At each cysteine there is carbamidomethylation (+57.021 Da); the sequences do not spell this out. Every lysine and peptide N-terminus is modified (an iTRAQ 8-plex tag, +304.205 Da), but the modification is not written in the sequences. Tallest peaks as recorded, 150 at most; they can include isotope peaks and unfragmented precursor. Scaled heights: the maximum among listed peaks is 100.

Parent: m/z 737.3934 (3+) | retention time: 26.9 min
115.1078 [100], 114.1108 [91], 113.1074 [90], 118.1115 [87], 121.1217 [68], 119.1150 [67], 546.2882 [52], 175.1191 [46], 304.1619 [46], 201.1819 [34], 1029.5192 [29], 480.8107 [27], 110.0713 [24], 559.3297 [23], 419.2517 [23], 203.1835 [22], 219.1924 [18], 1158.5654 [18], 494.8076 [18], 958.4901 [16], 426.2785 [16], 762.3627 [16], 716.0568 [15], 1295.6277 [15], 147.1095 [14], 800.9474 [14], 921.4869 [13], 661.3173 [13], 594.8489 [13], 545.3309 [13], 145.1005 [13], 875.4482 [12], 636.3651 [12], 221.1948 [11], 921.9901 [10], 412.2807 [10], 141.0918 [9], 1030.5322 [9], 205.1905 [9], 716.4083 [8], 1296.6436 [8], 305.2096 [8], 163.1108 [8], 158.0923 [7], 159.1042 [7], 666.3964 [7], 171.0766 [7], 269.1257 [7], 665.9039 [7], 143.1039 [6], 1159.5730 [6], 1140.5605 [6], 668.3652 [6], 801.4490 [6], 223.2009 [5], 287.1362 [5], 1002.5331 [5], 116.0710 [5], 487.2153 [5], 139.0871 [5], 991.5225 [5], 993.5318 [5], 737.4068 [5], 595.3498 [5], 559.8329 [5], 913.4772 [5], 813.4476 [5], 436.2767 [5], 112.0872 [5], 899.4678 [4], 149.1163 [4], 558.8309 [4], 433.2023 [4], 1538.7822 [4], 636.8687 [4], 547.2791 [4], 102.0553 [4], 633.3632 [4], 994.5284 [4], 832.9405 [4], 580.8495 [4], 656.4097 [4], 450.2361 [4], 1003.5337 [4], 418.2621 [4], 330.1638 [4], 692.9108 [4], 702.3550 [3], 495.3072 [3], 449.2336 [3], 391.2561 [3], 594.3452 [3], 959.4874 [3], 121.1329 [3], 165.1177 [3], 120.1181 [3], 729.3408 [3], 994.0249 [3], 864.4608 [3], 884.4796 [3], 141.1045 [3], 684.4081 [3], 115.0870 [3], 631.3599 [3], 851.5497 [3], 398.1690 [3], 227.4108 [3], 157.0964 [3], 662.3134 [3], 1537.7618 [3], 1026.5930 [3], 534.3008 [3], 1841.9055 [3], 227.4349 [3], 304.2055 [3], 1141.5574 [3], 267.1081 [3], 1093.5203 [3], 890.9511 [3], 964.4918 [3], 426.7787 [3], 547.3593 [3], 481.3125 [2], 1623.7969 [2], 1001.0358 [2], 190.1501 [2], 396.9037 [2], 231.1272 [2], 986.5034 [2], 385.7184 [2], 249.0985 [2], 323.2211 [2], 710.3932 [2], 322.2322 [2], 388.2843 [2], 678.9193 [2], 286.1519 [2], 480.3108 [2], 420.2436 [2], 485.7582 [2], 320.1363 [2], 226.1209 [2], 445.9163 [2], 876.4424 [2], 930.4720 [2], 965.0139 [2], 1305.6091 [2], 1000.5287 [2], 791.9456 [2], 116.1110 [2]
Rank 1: NKHEAM(ox)ITDLEER
Reliability: near certain, 99%
Elemental formula: C79[13C]14H156N26[15N]2O31S; Precursor error: -1.7 ppm; Share of listed intensity explained: 62%; Backbone bonds with an ion: 12 of 12; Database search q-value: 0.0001
Fragment matches: 102.0553 E immonium; 110.0713 H immonium; 112.0872 R-NH3 immonium; 113.1074 tag reporter; 114.1108 tag reporter; 115.1078 tag reporter; 116.1110 tag reporter; 118.1115 tag reporter; 119.1150 tag reporter; 120.1181 tag reporter; 121.1217 tag reporter; 158.0923 y1-NH3; 175.1191 y1; 286.1519 y2-H2O; 287.1362 y2-NH3; 304.1619 y2; 305.2096 whole tag; 330.1638 internal ITD; 391.2561 a1; 419.2517 b1; 426.2785 b2++; 426.7787 b2++ M+1; 433.2023 y3; 494.8076 b3++; 495.3072 b3++ M+1; 546.2882 y4; 559.3297 b4++; 559.8329 b4++ M+1; 594.8489 b5++; 595.3498 b5++ M+1; 661.3173 y5; 668.3652 b6++; 716.0568 p-CH4SO+++; 716.4083 b7-NH3++; 762.3627 y6; 832.9405 b9++; 851.5497 b2; 875.4482 y7; 1029.5192 y9-CH4SO; 1093.5203 y9; 1158.5654 y10-CH4SO; 1159.5730 y10-CH4SO M+1

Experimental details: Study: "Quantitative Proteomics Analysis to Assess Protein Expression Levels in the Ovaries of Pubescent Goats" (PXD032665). The sample material stems from Capra hircus. Sample conditions: strain: Anhui white goat; material: ovary; itraq mix: prepubertal and pubertal ovaries. Proteins were proteolysed with trypsin. Data acquired on Q Exactive HF.